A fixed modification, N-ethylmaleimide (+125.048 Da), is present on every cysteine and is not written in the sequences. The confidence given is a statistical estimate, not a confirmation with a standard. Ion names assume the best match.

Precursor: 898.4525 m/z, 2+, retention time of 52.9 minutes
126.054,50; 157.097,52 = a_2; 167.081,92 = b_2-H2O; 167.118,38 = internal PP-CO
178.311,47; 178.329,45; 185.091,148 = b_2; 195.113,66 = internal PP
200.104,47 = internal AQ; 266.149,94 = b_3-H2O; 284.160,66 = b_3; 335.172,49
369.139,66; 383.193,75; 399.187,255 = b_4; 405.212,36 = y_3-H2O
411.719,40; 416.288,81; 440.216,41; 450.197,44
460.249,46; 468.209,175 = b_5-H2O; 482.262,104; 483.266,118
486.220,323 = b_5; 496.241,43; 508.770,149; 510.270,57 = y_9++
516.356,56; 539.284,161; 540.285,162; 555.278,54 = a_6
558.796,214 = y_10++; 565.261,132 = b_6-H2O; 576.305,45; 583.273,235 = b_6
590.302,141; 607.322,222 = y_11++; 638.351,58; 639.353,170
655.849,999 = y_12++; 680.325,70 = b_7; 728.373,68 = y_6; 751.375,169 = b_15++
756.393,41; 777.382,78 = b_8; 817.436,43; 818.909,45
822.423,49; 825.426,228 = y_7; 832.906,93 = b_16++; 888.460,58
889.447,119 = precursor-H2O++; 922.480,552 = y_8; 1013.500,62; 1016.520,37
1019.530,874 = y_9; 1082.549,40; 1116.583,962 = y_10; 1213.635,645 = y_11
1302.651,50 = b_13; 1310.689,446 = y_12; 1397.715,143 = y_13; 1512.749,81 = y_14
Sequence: PSVDSPPPPPPPHAQYL (very strong, 99%)
Formula: C84H122N20O24 | Explained intensity: 78% | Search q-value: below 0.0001 | Source protein: FGENESH: predicted gene_16.144 protein (FGENESH: predicted gene_16.144, A0A0K3CRC9) | Residues: 2-18 | Taxon: Rhodotorula toruloides

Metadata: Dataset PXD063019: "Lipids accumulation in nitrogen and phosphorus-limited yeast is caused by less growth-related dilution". The study covers Yarrowia lipolytica and Rhodotorula toruloides. Sample conditions: strain: IFO0880; material: cells; method: label-free data-dependent acquisition, Orbitrap Fusion Lumos. The proteins underwent trypsin digestion. How were the ions fragmented? By HCD.